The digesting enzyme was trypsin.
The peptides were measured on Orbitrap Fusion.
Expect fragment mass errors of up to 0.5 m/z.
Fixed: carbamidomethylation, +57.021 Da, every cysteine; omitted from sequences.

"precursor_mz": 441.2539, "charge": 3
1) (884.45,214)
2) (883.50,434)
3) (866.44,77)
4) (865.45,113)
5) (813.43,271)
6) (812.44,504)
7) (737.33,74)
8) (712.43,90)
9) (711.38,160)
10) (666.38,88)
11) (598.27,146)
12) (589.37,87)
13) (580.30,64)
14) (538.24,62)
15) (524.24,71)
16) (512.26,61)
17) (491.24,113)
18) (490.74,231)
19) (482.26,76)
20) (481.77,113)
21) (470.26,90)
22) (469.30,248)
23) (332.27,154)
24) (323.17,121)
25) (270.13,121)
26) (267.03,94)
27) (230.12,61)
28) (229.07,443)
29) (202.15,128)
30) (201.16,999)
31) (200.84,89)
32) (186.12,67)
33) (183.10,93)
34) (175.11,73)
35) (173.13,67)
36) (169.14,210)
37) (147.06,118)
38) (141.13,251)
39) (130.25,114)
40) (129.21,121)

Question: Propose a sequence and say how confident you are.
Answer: DLIPATLEHGKK - 0.99

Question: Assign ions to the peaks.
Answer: 201.16 = a(2), 812.44 = y(7), 229.07 = b(2), 883.50 = y(8), 813.43 = y(7) isotope, 469.30 = y(4), 490.74 = y(9)^2, 884.45 = y(8) isotope, 711.38 = y(6), 332.27 = y(3), 598.27 = y(5), 147.06 = y(1), 481.77 = y(9)-H2O^2, 865.45 = y(8)-H2O, 712.43 = y(6) isotope, 470.26 = y(4) isotope, 524.24 = b(10)^2, 580.30 = y(5)-H2O, 538.24 = y(10)-H2O^2

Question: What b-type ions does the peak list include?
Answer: b2 and b10.

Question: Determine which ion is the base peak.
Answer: The identity of the m/z 201.16 peak is a(2): the first 2 residues (DL), charge 1+, minus CO.

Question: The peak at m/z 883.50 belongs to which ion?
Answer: The annotation at m/z 883.50 is y(8), which stands for the last 8 residues (ATLEHGKK), charge 1+.